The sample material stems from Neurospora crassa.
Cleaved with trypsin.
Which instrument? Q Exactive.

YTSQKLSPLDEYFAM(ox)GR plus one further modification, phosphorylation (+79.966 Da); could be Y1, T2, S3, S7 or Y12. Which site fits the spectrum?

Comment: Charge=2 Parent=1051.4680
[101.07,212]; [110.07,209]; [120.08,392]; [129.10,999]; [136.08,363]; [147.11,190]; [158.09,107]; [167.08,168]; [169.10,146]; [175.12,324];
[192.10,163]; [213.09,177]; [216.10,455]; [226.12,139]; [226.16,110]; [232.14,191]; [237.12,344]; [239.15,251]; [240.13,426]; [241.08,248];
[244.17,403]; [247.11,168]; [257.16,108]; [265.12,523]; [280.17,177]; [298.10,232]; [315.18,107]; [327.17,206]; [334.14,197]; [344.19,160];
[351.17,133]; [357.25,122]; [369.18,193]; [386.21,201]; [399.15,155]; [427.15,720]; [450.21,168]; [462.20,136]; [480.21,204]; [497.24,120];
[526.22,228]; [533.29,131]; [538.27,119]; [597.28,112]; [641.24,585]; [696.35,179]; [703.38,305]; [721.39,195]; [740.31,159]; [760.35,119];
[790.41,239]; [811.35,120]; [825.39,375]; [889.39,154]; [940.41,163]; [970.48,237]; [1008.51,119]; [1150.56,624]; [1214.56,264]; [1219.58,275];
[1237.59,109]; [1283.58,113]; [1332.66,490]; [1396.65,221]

The ion evidence from b4 at 480.21 and b6 at 721.39 matches a modified S7 and not a modification on S3. b2 at 265.12, b4 at 480.21 and b6 at 721.39 can be explained by S7 but not by T2. Ion evidence (y6 at 760.35, y7 at 889.39 and y10 at 1214.56) fits S7, not Y12. Position of the modification: S7. Written out: YTSQKLS(ph)PLDEYFAM(ox)GR.

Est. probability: 0.99
Annotation: 1150.56 (y10-CH4SO) | 265.12 (b2) | 120.08 (imm. F) | 825.39 (y7-CH4SO) | 136.08 (imm. Y) | 237.12 (a2) | 175.12 (y1) | 703.38 (b6-H2O) | 1214.56 (y10) | 790.41 (b7-H3PO4) | 1396.65 (y12-H3PO4) | 101.07 (imm. Q) | 480.21 (b4) | 386.21 (y4-CH4SO) | 334.14 (b3-H2O) | 721.39 (b6) | 232.14 (y2) | 696.35 (y6-CH4SO) | 450.21 (y4) | 247.11 (b2-H2O) | 344.19 (internal SQK) | 889.39 (y7) | 462.20 (b4-H2O) | 533.29 (y5-CH4SO) | 760.35 (y6) | 1283.58 (y11-H3PO4) | 597.28 (y5) | 315.18 (y3-CH4SO) | 158.09 (y1-NH3)